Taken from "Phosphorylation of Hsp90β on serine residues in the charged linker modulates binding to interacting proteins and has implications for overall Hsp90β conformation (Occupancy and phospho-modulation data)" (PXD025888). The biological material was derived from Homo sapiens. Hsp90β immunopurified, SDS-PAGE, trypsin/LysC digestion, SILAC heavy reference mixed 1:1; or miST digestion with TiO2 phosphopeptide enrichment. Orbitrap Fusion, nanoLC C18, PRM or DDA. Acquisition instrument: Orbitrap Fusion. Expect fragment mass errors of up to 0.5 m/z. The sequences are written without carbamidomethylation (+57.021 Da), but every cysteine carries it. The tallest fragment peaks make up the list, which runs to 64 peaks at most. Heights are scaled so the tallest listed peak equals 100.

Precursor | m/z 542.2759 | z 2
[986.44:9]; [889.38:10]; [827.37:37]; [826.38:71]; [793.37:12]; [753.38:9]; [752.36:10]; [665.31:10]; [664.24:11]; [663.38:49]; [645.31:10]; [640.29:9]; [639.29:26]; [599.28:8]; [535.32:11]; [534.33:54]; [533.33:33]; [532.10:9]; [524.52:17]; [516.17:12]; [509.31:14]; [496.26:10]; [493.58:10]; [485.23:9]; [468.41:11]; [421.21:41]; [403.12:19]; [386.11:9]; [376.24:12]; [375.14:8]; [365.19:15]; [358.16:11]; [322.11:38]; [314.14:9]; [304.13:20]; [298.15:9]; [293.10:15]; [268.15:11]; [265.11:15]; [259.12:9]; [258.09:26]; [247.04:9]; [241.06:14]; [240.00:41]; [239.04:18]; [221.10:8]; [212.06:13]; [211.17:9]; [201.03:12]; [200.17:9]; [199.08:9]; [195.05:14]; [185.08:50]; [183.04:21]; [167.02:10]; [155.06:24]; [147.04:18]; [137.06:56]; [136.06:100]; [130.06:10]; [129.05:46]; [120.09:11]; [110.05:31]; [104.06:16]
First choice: EQYELVHR[+10.0083]
Est. probability: 0.99
Not ruled out: n/a
Formula: C41[13C]6H72N10[15N]4O15 | Cleavages seen: 6 of 7 | From protein: Tyrosine-protein phosphatase non-receptor type 12 (PTPN12, Q05209) | Precursor neutral mass: 1082.537 Da | Residues the ladder does not order: E1-Q2
Assigned peaks:
185.08	y1+
322.11	y2+
421.21	y3+
534.33	y4+
663.38	y5+
826.38	y6+
258.09	b2+
167.02	y1-H2O+
304.13	y2-H2O+
240.00	b2-H2O+
403.12	b3-H2O+
532.10	b4-H2O+
645.31	b5-H2O+ or y5-H2O+
533.33	precursor-H2O++
110.05	Imm-H
136.06	Imm-Y
535.32	y4+ 13C
664.24	y5+ 13C
827.37	y6+ 13C